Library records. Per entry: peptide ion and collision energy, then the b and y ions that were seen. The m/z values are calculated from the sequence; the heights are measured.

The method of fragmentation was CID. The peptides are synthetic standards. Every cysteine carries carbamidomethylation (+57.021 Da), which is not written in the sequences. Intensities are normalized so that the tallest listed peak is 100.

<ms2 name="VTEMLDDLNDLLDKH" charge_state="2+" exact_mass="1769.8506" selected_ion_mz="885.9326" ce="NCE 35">
<productMz>284.172 330.166 399.199 461.206 484.264 512.283 541.777 574.291 599.291 625.367 655.833 689.317 721.353 740.394 785.875 804.344 808.398 836.398 854.437 917.428 967.521 1031.471 1082.548 1146.498 1197.575 1259.582 1310.659 1372.667 1441.699 1487.693 1570.742 1615.788 1671.789</productMz>
<rel_int>10 10 16 9 2 17 6 14 5 33 10 16 55 21 28 26 2 42 43 9 60 7 75 22 100 11 45 9 10 16 4 8 1</rel_int>
<assignment>"y2" "b3" "y3" "b4" "y8(2+)" "y4" "y9(2+)" "b5" "y10(2+)" "y5" "y11(2+)" "b6" "y12(2+)" "y6" "y13(2+)" "b7" "b14(2+)" "y14(2+)" "y7" "b8" "y8" "b9" "y9" "b10" "y10" "b11" "y11" "b12" "y12" "b13" "y13" "b14" "y14"</assignment>
</ms2>

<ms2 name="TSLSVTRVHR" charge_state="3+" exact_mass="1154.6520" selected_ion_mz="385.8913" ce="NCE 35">
<productMz>156.593 175.119 189.087 284.177 302.171 312.178 334.701 373.214 384.235 411.246 422.748 427.751 484.293 488.271 491.277 527.809 567.347 589.319 668.395 745.420 844.489</productMz>
<rel_int>1 1 10 5 1 1 2 1 1 1 1 32 100 1 1 18 1 1 1 1 1</rel_int>
<assignment>"y2(2+)" "y1" "b2" "y4(2+)" "b3" "y2" "y5(2+)" "b7(2+)" "y6(2+)" "y3" "b8(2+)" "y7(2+)" "y8(2+)" "b5" "b9(2+)" "y9(2+)" "y4" "b6" "y5" "b7" "b8"</assignment>
</ms2>

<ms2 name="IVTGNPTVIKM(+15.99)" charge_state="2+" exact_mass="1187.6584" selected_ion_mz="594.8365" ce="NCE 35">
<productMz>166.053 213.160 294.148 304.178 314.207 371.229 407.232 409.726 485.272 488.760 506.301 512.313 538.294 582.325 607.348 683.372 704.401 782.441 818.444 875.466 895.525 976.513 1023.620 1075.582</productMz>
<rel_int>1 18 65 1 8 2 47 4 31 81 14 2 12 2 3 8 88 28 13 24 51 100 17 2</rel_int>
<assignment>"y1" "b2" "y2" "y5(2+)" "b3" "b4" "y3" "y7(2+)" "b5" "y9(2+)" "y4" "b10(2+)" "y10(2+)" "b6" "y5" "b7" "y6" "b8" "y7" "y8" "b9" "y9" "b10" "y10"</assignment>
</ms2>

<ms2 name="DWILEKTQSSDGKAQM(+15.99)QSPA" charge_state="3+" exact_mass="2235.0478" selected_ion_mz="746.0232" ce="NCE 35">
<productMz>274.140 302.114 393.213 402.198 415.198 467.227 528.282 549.234 551.282 568.256 611.772 652.312 657.324 675.801 726.325 748.329 780.389 785.419 790.373 844.418 854.894 876.424 886.467 911.436 917.936 933.446 967.978 981.965 1014.525 1025.481 1048.473 1074.007 1101.557 1135.505 1188.589 1222.537 1303.616</productMz>
<rel_int>2 4 1 1 4 1 4 3 3 3 3 9 17 5 2 1 2 1 2 9 1 2 1 8 9 3 6 15 2 100 2 2 2 2 1 1 2</rel_int>
<assignment>"y3" "b2" "b6(2+)" "y4" "b3" "y9(2+)" "b4" "y5" "b9(2+)" "y11(2+)" "y12(2+)" "b11(2+)" "b5" "y13(2+)" "y14(2+)" "y7" "b14(2+)" "b6" "y15(2+)" "b15(2+)" "y16(2+)" "y8" "b7" "y17(2+)" "b16(2+)" "y9" "y18(2+)" "b17(2+)" "b8" "b18(2+)" "y10" "b19(2+)" "b9" "y11" "b10" "y12" "b11"</assignment>
</ms2>

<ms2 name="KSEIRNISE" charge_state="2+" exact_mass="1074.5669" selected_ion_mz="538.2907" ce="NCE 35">
<productMz>216.134 235.092 345.177 348.177 366.206 421.248 458.261 462.219 464.764 474.243 614.362 618.321 728.405 731.405 841.489 860.447 928.521 947.479</productMz>
<rel_int>5 7 2 1 2 2 8 2 19 7 2 2 2 3 1 41 12 100</rel_int>
<assignment>"b2" "y2" "b3" "y3" "y6(2+)" "b7(2+)" "b4" "y4" "b8(2+)" "y8(2+)" "b5" "y5" "b6" "y6" "b7" "y7" "b8" "y8"</assignment>
</ms2>

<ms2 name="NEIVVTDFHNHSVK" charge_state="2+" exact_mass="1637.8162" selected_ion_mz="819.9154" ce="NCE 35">
<productMz>244.093 246.181 333.213 357.177 456.245 470.272 492.238 528.261 542.762 555.314 584.315 585.283 592.296 641.831 653.812 656.361 697.328 698.373 721.374 746.863 762.894 771.388 868.442 918.457 983.469 1055.516 1084.517 1169.559 1183.585 1282.654 1306.617 1393.650 1395.738 1492.718</productMz>
<rel_int>10 1 6 64 28 8 1 4 4 10 23 2 11 23 12 7 20 53 23 23 54 18 52 6 36 17 100 13 77 52 12 4 4 6</rel_int>
<assignment>"b2" "y2" "y3" "b3" "b4" "y4" "y8(2+)" "b9(2+)" "y9(2+)" "b5" "y5" "b10(2+)" "y10(2+)" "y11(2+)" "b11(2+)" "b6" "b12(2+)" "y12(2+)" "y6" "b13(2+)" "y13(2+)" "b7" "y7" "b8" "y8" "b9" "y9" "b10" "y10" "y11" "b11" "b12" "y12" "b13"</assignment>
</ms2>

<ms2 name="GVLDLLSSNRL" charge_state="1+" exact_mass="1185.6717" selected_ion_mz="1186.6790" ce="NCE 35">
<productMz>385.208 402.246 489.278 498.292 576.310 611.376 689.394 698.408 785.440 802.478 899.483 917.505 1030.589 1055.584 1129.658</productMz>
<rel_int>3 1 3 4 3 3 28 1 15 100 2 4 1 4 1</rel_int>
<assignment>"b4" "y3" "y4" "b5" "y5" "b6" "y6" "b7" "b8" "y7" "b9" "y8" "y9" "b10" "y10"</assignment>
</ms2>